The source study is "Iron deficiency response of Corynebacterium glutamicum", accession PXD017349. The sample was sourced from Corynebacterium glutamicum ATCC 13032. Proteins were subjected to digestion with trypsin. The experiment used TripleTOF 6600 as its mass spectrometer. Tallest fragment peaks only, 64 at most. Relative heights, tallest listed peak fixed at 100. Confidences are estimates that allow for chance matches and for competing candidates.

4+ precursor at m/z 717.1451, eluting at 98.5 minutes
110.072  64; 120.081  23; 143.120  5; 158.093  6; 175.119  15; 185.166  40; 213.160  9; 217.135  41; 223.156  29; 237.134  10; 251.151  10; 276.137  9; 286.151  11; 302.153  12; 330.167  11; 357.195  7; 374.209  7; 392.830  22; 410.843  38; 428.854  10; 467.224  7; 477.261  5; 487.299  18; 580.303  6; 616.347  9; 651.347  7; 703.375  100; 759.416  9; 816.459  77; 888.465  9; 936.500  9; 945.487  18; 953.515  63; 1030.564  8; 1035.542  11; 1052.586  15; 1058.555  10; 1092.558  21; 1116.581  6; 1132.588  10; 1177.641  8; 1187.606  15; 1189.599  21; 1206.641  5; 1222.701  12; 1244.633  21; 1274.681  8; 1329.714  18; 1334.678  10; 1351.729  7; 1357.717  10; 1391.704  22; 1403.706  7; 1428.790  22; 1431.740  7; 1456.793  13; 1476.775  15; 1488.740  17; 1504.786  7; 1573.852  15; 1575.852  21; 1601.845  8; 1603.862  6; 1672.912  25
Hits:
1. LVPFGAFVRVEEGIEGLVHISELAQR (90%)
Mods: none; Monoisotopic mass: 2864.5549 Da; Error: -1.2 ppm; Protein: Small ribosomal subunit protein bS1 (Cgl1359, Q8NQR5); Protein positions: 302-327; Measured neutral mass: 2864.551 Da; Order taken from the database: L1-V2, P3-I14, G16-L17, A24-Q25
Fragment assignments: 110.072 -> Imm-H; 120.081 -> Imm-F; 158.093 -> y_1-NH3; 175.119 -> y_1; 185.166 -> a_2; 213.160 -> b_2; 223.156 -> int(HI-CO); 237.134 -> int(VH); 251.151 -> int(HI); 276.137 -> int(FGA); 286.151 -> y_2-NH3; 302.153 -> int(PFG); 330.167 -> int(ISE); 357.195 -> y_3-NH3; 374.209 -> y_3; 467.224 -> int(HISE); 477.261 -> y_8(2+); 487.299 -> y_4; 616.347 -> y_5; 703.375 -> y_6; 816.459 -> y_7; 936.500 -> y_8-NH3; 953.515 -> y_8; 1052.586 -> y_9; 1222.701 -> y_11; 1351.729 -> y_12